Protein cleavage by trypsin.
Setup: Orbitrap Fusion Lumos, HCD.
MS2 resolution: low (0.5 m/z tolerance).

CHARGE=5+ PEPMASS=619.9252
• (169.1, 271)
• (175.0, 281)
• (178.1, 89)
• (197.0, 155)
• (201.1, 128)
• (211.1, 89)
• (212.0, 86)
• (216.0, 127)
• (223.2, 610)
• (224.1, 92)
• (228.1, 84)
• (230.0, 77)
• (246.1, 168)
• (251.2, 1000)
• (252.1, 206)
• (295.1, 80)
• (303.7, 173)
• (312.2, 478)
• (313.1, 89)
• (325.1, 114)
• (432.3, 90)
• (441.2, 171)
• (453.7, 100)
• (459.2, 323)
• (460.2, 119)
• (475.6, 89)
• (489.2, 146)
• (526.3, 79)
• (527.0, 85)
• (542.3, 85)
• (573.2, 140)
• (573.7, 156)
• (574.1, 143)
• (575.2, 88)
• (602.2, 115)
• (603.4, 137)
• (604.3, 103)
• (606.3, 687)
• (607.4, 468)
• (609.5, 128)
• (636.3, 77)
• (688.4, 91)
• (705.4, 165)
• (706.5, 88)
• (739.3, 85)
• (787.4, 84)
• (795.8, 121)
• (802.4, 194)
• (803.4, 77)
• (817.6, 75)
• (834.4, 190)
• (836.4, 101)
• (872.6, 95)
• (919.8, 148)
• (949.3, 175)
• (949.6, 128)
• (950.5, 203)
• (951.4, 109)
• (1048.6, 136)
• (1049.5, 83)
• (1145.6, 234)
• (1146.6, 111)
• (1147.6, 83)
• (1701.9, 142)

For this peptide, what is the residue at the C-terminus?
It is arginine (R).

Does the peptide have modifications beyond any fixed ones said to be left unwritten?
No, there is none to report.

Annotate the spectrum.
175.0 y1 or b3++, 223.2 a2, 230.0 y3++, 251.2 b2, 303.7 y4++, 312.2 y2, 441.2 y3-H2O, 459.2 y3, 460.2 y3 isotope, 527.0 b9++, 573.2 y9++, 606.3 y4, 688.4 y5-NH3, 705.4 y5, 706.5 y5 isotope, 802.4 y13++, 817.6 y6-NH3, 834.4 y6, 919.8 b16++, 949.3 y7 or y24+++, 1048.6 y8, 1049.5 y8 isotope, 1145.6 y9, 1146.6 y9 isotope

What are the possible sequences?
HLPVNSKEFLAKEESQIPVDEVFFHR
Reliability: 0.99
Could also be: none

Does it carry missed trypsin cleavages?
Yes, 2: after K7 and K12.